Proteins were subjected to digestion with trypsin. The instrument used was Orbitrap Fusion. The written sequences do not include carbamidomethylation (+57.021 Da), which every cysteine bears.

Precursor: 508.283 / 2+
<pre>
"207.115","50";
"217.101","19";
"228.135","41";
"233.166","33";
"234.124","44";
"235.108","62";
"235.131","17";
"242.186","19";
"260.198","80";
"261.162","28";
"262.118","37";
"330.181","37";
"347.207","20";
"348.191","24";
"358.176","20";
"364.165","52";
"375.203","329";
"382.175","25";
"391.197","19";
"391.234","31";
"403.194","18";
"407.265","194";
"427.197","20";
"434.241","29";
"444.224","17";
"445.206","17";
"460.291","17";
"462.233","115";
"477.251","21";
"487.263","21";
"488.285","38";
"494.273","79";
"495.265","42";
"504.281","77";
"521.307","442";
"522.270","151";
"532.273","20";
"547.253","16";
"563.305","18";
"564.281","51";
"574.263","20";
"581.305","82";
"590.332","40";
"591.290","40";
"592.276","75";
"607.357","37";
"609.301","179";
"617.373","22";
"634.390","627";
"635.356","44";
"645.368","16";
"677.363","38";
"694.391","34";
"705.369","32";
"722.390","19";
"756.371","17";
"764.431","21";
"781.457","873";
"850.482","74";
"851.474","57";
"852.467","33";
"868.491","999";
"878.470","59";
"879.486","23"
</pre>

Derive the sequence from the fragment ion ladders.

The precursor is at m/z 508.283, its charge is 2+, and its neutral mass is 1014.551 Da.

Series: y; read from: C-terminus; start: water plus a proton (19.018):
y2 260.198: +241.180 = possibly K + L/I
y3 407.265: +147.067 = F
y4 521.307: +114.042 = N
y5 634.390: +113.083 = L/I
y6 781.457: +147.067 = F
y7 868.491: +87.034 = S
The whole peptide (MH+) lies 147.07 above the last y ion, matching F

b ladder, starting at 1.007 for a proton, read from the N-terminus:
b2 235.108: +234.101 = possibly A + Y, or F + S, or H + P
b3 382.175: +147.067 = F
b4 495.265: +113.090 = L/I
b5 609.301: +114.036 = N
b6 756.371: +147.070 = F
End of the b ladder to MH+ - H2O: 241.18 = possibly K + L/I

That gives FSFLNF(241.180 Da); these steps do not settle the rest. Leu and Ile weigh the same, so both are written L.

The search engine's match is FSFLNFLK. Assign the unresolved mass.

Gap 241.180 -> LK (241.179)
Total: 1014.554 Da calculated, 1014.551 Da from the precursor.

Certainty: 0.99
Identified fragments:
260.20,y2
407.27,y3
521.31,y4
261.16,y4++
634.39,y5
781.46,y6
391.23,y6++
868.49,y7
235.11,b2
382.18,b3
495.27,b4
609.30,b5
756.37,b6
242.19,y2-H2O
504.28,y4-NH3
617.37,y5-NH3
764.43,y6-NH3
850.48,y7-H2O
851.47,y7-NH3
364.17,b3-H2O
477.25,b4-H2O
591.29,b5-H2O
592.28,b5-NH3
207.12,a2
581.31,a5
228.14,int LN
234.12,int NF-CO
262.12,int NF
330.18,int SFL-H2O
348.19,int SFL
375.20,int FLN
462.23,int SFLN
488.29,int LNFL
522.27,int FLNF